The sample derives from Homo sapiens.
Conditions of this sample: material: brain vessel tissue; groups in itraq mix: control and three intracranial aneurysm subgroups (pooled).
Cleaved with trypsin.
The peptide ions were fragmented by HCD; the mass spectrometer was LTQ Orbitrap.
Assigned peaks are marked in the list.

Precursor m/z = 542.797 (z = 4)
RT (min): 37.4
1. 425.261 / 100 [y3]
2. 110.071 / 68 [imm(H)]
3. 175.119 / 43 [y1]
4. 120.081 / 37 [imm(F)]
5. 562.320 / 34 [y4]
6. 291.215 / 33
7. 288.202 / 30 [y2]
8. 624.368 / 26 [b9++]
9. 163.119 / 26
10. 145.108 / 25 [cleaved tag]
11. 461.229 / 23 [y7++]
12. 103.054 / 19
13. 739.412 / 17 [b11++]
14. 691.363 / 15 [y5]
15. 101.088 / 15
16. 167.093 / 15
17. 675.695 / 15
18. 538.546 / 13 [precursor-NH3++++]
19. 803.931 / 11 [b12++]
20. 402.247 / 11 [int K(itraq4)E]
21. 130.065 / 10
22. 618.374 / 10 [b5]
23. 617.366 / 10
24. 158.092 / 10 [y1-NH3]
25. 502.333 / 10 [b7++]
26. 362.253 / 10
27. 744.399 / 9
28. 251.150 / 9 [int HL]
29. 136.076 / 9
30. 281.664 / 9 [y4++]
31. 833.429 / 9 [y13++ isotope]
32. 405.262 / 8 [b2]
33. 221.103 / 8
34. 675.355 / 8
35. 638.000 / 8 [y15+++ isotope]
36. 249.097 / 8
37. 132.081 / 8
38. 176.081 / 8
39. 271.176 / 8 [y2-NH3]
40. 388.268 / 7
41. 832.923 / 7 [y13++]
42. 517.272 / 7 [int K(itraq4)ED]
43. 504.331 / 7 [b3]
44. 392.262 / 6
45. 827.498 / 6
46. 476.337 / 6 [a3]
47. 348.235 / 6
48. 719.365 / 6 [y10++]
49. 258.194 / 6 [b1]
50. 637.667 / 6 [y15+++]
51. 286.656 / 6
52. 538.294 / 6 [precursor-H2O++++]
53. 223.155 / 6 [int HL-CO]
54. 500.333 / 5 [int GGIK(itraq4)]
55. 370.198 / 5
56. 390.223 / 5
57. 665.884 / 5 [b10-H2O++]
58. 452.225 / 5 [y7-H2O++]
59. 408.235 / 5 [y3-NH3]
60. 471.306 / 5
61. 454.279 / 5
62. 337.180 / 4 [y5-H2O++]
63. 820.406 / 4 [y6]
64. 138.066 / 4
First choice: (itraq4)-IFVGGIK(itraq4)EDTEEHHLR
Certainty: 0.50
Runners-up: (itraq4)-LFVGGIK(itraq4)EDTEEHHLR (prob. 0.50)
Neutral mass: 2167.159 Da